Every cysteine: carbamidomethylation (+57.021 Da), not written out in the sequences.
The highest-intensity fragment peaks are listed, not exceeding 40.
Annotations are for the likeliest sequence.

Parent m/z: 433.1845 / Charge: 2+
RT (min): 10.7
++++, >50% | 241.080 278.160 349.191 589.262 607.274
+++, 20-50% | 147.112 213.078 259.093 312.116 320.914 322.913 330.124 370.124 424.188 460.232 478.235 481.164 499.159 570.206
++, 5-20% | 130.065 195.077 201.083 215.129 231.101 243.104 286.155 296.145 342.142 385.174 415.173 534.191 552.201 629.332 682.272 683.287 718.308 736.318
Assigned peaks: {"y1": 147.112, "a2": 231.101, "b2-H2O": 241.080, "b2": 259.093, "y3": 349.191, "b3-H2O": 370.124, "y4": 478.235, "b5-H2O": 570.206, "y5-H2O": 589.262, "y5": 607.274, "y6-H2O": 718.308, "y6": 736.318}
Peptide: EEEEAMK (prob. 95%)
Modifications: none
Molecular formula: C34H56N8O16S
Precursor mass error: +1.1 ppm
Matched intensity: 53%
Bonds covered: 5 of 6
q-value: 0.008
Measured neutral mass: 864.354 Da

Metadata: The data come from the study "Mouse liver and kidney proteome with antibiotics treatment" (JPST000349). Biological source: Mus musculus. Recorded for this sample: material: kidney. enzyme=trypsin. Tandem mass spectra were obtained on TripleTOF 5600.